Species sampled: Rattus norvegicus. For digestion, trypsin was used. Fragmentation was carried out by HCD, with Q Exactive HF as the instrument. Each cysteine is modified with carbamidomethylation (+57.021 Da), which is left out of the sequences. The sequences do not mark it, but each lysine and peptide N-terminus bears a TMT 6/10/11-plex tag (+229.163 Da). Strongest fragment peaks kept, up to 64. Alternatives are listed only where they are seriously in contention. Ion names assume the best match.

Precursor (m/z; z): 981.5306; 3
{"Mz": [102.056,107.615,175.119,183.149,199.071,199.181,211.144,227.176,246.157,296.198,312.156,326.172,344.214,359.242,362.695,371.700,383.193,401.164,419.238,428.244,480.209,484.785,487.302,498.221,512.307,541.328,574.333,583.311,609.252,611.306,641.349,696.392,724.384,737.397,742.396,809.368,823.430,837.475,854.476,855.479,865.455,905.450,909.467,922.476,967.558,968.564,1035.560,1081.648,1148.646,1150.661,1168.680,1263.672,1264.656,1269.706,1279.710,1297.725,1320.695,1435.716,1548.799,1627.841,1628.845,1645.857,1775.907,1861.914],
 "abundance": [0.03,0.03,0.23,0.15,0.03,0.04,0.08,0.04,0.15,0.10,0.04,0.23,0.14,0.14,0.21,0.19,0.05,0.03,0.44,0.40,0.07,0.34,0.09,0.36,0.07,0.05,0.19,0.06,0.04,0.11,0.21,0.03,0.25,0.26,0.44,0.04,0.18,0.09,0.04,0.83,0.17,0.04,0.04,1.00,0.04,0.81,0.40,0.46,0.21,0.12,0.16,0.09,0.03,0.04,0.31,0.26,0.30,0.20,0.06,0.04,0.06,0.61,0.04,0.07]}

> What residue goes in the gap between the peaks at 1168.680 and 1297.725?
Observed 129.045, residue mass 129.043, matched to glutamate (E).

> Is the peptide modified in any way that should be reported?
None.

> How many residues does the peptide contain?
25 residues.

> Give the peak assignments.
y8	922.476
b6	855.479
b7	968.564
y15	1645.857
b8	1081.648
b5	742.396
y9	1035.560
int. PLDGD	498.221
b10-H2O	1279.710
y12	1320.695
b10	1297.725
y6	737.397
b5-H2O	724.384
int. PLD	326.172
y1	175.119
y10	1148.646
b4	641.349
y13	1435.716
y5	574.333
y15^2	823.430
y7	865.455
b9	1168.680
int. PL-CO	183.149
y2	246.157
y3	359.242
b1	344.214
b9-H2O	1150.661
int. PLDGDL	611.306
b6-H2O	837.475
y4	487.302
y11	1263.672
int. PL	211.144
b3	512.307
y15-NH3	1628.845
y14	1548.799
int. PLDG	383.193
y15-H2O	1627.841
int. LL	227.176
y8-NH3	905.450
int. LL-CO	199.181
imm(E)	102.056

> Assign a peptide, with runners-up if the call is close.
{"NPAETLLLSEPLDGDLLGQYSQLAR": "almost certain, 99%"}